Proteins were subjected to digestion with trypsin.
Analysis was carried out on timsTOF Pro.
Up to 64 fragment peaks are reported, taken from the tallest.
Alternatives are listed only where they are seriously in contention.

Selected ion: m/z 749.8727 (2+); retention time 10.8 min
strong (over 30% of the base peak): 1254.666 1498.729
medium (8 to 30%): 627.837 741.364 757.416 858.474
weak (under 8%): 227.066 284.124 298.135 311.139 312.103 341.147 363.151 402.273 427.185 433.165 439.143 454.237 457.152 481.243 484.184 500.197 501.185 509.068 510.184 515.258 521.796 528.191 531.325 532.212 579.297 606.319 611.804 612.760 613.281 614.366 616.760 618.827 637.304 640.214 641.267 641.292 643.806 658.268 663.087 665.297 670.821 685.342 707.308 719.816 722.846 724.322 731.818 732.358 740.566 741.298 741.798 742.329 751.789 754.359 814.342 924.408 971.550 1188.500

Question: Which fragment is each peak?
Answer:
y4 531.325
y6 757.416
y7 858.474
y8 971.550
y9(2+) 521.796
y11 1254.666
y11(2+) 627.837
y12(2+) 685.342
b4 457.152
b5 528.191
b6 641.267
b7 742.329
y11-H2O(2+) 618.827
b2-H2O 227.066
b4-H2O 439.143
b5-H2O 510.184
b7-H2O 724.322
a5 500.197
a6 613.281
precursor-NH3(2+) 741.364
precursor 1498.729
PDA internal 284.124

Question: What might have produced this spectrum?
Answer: EDPDALTPEEVKR
Conf.: 0.99

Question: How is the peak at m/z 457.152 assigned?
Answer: m/z 457.152 represents b4, namely the first 4 residues (EDPD), charge 1+.